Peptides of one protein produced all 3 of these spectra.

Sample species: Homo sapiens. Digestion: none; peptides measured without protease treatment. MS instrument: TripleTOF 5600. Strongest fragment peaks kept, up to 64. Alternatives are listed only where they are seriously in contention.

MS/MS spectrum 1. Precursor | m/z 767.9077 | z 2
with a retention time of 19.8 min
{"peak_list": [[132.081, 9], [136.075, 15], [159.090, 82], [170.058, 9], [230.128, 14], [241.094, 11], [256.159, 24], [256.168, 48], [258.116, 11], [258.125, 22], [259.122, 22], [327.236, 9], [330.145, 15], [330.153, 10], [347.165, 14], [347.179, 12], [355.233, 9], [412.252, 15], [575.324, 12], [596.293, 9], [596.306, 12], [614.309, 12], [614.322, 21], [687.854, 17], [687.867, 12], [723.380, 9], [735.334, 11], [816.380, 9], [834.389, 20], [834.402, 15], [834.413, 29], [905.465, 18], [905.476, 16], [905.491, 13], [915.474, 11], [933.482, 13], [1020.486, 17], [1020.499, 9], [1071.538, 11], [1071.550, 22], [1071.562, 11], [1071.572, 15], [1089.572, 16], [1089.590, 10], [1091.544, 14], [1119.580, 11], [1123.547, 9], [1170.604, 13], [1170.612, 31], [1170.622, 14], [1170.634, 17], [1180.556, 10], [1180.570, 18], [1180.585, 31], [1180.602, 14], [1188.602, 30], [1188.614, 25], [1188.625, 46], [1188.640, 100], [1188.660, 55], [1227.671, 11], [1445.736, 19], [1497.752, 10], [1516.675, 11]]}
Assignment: AAIVGYKDSPSVWAA
Assignment confidence: very high
Runners-up: none found
Fragment matches:
159.090 immonium W
256.168 b3
1188.625 b12
1170.612 b12-H2O
1071.550 b11-H2O
1445.736 b14
1180.570 y11
687.854 b13²⁺
905.476 b9
1089.572 b11
412.252 b5
136.075 immonium Y
347.165 y3
575.324 b6
355.233 b4
327.236 a4
1123.547 y10
723.380 b14²⁺

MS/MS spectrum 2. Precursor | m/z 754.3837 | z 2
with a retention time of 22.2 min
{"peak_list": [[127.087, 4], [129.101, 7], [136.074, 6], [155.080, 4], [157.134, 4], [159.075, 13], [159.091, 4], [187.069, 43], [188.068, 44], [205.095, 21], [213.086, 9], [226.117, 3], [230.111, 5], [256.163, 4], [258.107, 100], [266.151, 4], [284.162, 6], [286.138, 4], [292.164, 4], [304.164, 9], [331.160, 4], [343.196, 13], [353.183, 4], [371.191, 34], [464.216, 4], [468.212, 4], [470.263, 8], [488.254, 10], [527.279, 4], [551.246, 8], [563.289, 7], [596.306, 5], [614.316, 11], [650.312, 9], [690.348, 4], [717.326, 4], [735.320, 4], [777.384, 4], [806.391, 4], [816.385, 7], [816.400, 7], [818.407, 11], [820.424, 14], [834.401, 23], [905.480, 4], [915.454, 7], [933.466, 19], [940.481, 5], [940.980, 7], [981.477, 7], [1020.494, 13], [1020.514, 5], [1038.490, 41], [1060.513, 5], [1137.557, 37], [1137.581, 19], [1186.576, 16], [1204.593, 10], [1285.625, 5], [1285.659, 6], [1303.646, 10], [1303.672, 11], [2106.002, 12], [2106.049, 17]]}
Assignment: DAAIVGYKDSPSVW
Assignment confidence: very high
Runners-up: none found
Fragment matches:
258.107 b3
187.069 b2
1038.490 y9
1137.557 y10
371.191 b4
205.095 y1
933.466 b9
1186.576 b12-H2O
343.196 a4
1020.494 b10
159.075 a2
818.407 y7
1303.672 y12-H2O
488.254 y4
1204.593 b12
1303.646 b13
304.164 y2
470.263 b5
915.454 b9-H2O
981.477 y8
1285.659 b13-H2O
136.074 immonium Y
284.162 internal PSV
230.111 a3
353.183 b4-H2O
266.151 internal PSV-H2O
905.480 a9
527.279 b6
159.091 immonium W
690.348 b7
292.164 internal YK
331.160 internal KDS
256.163 internal AAI
464.216 internal GYKD

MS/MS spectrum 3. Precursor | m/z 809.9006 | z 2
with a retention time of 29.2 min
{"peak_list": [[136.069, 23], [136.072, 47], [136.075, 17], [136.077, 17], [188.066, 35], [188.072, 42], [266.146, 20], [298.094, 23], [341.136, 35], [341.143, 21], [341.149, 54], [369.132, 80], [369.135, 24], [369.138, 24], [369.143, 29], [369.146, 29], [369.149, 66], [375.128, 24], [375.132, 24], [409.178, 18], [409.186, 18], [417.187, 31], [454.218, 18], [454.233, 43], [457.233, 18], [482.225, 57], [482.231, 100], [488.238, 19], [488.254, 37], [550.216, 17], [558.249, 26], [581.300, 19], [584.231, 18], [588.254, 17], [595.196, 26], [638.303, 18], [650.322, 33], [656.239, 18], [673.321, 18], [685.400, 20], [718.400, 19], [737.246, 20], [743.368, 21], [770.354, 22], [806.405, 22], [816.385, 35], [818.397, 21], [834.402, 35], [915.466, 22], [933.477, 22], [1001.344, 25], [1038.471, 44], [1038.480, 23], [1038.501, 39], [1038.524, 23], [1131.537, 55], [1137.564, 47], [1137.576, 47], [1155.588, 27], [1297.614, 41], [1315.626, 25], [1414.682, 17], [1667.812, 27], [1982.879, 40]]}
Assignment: (-17.03)-QDAAIVGYKDSPSVW
Assignment confidence: very high
Runners-up: none found
Fragment matches:
482.231 y8-H2O²⁺
482.225 b5
1131.537 b11
1137.564 y10
454.233 a5
1297.614 b13-H2O
488.254 y4
1315.626 b13
369.138 b4
298.094 b3
1038.480 y9
818.397 y7
341.143 a4
581.300 b6
638.303 b7
136.075 immonium Y
1414.682 b14

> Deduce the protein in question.
Profilin-1 (PFN1, P07737).

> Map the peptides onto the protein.
QDAAIVGYKDSPSVW (18-32), DAAIVGYKDSPSVW (19-32), AAIVGYKDSPSVWAA (20-34).

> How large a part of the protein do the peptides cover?
12% (17 of 140 residues).